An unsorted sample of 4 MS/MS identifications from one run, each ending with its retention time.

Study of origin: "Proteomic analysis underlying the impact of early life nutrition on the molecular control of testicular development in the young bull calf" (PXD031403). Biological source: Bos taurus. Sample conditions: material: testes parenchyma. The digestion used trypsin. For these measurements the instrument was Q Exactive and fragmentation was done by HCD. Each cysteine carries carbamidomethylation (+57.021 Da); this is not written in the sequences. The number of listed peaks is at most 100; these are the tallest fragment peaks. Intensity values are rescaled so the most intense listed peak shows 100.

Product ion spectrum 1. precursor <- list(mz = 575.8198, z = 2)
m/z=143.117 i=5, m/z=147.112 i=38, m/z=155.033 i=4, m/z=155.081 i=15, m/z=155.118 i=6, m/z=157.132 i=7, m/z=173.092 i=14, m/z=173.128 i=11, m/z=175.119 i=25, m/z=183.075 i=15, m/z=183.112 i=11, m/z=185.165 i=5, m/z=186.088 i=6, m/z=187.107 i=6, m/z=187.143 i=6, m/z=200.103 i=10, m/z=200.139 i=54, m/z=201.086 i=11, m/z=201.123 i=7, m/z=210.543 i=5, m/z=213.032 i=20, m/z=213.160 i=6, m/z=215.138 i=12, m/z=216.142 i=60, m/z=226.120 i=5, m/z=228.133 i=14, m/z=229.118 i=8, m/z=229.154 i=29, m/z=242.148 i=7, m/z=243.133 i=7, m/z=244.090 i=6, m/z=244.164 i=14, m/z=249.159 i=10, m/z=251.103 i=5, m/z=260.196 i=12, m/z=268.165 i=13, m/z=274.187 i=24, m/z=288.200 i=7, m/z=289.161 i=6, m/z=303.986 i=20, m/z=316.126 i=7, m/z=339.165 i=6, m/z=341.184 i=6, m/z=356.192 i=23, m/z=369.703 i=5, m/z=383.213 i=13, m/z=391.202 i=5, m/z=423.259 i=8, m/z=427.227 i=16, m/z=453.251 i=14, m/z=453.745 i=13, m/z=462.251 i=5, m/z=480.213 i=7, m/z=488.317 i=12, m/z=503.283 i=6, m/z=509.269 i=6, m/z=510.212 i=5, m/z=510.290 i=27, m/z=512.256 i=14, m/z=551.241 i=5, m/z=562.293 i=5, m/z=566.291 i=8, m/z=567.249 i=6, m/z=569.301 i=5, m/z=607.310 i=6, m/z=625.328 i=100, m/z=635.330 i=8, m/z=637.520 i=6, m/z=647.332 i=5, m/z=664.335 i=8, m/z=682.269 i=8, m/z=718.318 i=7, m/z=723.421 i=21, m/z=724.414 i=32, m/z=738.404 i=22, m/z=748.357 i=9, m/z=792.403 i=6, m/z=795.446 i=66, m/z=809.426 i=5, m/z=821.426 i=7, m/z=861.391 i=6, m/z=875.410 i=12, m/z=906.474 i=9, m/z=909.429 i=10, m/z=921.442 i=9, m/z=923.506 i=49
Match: NLQAVIEAHR, high, 99%
Peak annotations: 175.119 y1, 200.139 a2, 228.133 b2, 339.165 b3-NH3, 356.192 b3, 383.213 y3, 427.227 b4, 453.251 y8-H2O²⁺, 453.745 y8-NH3²⁺, 462.251 y8²⁺, 509.269 b5-NH3, 510.290 y9-NH3²⁺, 512.256 y4, 724.414 y6, 795.446 y7, 906.474 y8-NH3, 923.506 y8
Retention time: 45.0 min

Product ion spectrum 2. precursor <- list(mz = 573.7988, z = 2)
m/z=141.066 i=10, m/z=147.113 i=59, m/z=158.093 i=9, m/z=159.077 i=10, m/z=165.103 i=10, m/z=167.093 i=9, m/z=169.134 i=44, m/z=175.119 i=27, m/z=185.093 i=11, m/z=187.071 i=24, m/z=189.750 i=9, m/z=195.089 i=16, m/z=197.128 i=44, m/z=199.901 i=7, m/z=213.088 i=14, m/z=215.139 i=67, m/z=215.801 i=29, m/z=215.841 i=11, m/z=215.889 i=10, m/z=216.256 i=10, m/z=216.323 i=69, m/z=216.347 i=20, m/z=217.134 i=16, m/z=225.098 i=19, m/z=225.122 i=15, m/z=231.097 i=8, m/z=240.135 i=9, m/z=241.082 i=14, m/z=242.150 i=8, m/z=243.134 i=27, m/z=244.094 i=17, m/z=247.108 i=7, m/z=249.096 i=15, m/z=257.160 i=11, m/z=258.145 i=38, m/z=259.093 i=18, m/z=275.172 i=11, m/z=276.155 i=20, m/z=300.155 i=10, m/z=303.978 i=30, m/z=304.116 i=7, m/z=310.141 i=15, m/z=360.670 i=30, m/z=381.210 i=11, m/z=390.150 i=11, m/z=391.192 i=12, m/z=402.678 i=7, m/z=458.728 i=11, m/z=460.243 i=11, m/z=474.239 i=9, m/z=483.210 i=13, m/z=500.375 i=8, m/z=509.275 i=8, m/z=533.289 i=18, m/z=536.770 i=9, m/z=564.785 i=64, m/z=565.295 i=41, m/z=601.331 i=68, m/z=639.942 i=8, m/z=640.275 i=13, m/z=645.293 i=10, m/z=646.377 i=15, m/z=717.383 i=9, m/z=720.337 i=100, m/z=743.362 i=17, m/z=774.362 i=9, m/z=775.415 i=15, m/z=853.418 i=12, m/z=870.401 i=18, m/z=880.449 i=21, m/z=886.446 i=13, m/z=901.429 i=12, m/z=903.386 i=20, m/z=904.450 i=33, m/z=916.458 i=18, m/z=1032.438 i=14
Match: EIEEIKEEK, high, 99%
Peak annotations: 147.113 y1, 215.139 a2, 225.122 b2-H2O, 243.134 b2, 258.145 y2-H2O, 276.155 y2, 483.210 b4-H2O, 509.275 y8²⁺, 533.289 y4, 564.785 p-H2O²⁺, 646.377 y5, 775.415 y6, 853.418 b7-H2O, 886.446 y7-H2O, 904.450 y7
Retention time: 22.7 min

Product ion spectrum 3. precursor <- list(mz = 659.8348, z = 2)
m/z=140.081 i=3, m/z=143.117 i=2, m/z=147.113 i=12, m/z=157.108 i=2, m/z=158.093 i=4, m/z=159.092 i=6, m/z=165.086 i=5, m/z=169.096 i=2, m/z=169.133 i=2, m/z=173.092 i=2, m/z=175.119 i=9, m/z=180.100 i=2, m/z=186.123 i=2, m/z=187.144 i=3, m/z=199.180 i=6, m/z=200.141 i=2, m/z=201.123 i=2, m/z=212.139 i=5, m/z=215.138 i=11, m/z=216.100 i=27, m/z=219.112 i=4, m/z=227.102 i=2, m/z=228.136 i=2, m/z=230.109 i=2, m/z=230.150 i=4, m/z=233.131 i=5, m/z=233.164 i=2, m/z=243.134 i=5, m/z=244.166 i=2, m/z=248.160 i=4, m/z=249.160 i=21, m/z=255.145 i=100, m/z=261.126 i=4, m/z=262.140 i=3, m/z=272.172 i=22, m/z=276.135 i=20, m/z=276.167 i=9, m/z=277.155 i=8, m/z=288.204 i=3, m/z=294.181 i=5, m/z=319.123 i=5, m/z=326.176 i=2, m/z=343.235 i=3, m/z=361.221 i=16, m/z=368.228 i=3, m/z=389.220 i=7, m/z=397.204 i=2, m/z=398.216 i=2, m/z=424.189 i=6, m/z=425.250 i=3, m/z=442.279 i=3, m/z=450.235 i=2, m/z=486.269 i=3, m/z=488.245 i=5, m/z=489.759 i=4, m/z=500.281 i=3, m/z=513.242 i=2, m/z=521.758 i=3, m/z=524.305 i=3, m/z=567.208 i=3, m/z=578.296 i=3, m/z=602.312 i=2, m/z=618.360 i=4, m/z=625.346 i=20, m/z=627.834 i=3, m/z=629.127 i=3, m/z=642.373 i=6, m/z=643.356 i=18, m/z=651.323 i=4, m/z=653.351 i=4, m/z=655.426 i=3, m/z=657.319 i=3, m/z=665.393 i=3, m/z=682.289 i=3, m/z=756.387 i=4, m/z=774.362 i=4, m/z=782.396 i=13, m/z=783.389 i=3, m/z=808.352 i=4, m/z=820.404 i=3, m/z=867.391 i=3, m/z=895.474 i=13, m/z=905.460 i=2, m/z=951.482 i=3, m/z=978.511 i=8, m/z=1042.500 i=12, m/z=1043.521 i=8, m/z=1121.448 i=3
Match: YLM[Oxidation]IEEYLTK, high, 99%
Peak annotations: 147.113 y1, 230.150 y2-H2O, 248.160 y2, 249.160 a2, 277.155 b2, 343.235 y3-H2O, 424.189 b3, 489.759 y8-CH4SO²⁺, 513.242 y8-NH3²⁺, 521.758 y8²⁺, 524.305 y4, 578.296 y9²⁺, 627.834 p-CH4SO²⁺, 651.323 p-NH3²⁺, 653.351 y5, 782.396 y6, 895.474 y7, 978.511 y8-CH4SO, 1042.500 y8
Retention time: 81.3 min

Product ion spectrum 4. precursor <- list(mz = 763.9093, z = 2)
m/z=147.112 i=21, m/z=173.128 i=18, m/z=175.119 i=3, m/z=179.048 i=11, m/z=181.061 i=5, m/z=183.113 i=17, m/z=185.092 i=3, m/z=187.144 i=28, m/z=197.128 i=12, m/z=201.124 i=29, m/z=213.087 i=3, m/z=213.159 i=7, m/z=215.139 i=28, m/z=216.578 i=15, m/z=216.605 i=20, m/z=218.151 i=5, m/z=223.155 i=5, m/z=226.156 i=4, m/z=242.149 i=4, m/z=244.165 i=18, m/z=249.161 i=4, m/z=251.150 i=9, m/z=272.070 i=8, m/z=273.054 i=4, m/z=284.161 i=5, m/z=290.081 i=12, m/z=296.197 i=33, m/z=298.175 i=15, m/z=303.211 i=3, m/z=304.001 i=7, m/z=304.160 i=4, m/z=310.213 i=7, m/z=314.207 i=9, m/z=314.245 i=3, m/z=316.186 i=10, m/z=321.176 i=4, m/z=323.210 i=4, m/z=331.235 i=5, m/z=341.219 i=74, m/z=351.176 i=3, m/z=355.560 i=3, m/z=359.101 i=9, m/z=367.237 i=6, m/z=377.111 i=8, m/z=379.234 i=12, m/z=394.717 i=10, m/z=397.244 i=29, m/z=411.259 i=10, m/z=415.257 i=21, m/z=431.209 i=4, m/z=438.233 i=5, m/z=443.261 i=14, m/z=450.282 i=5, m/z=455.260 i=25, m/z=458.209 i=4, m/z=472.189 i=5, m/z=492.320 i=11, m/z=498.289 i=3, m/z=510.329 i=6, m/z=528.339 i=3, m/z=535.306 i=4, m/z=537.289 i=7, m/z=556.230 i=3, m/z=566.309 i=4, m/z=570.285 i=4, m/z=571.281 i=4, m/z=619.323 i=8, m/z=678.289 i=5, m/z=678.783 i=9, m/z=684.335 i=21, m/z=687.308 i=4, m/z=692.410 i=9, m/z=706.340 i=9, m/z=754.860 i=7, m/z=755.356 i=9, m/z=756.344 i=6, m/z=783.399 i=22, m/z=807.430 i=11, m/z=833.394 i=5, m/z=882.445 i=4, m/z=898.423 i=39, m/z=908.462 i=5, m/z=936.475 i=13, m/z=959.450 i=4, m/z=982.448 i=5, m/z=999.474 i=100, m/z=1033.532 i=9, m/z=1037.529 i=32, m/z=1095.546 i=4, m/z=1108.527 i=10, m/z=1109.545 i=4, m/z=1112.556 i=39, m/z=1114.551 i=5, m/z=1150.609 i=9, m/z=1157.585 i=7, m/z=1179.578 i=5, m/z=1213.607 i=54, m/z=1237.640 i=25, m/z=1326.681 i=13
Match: VTITLTDVNDNPPK, high, 99%
Peak annotations: 147.112 y1, 173.128 a2, 183.113 b2-H2O, 187.144 int. TI-CO, 197.128 int. TI-H2O, 201.124 b2, 215.139 int. TI, 226.156 y2-H2O, 244.165 y2, 296.197 b3-H2O, 298.175 int. TIT-H2O, 314.207 b3, 316.186 int. TIT, 323.210 y3-H2O, 341.219 y3, 397.244 b4-H2O, 415.257 b4, 438.233 y4-NH3, 455.260 y4, 510.329 b5-H2O, 528.339 b5, 570.285 y5, 684.335 y6, 783.399 y7, 898.423 y8, 982.448 y9-NH3, 999.474 y9, 1112.556 y10, 1213.607 y11, 1326.681 y12
Retention time: 59.5 min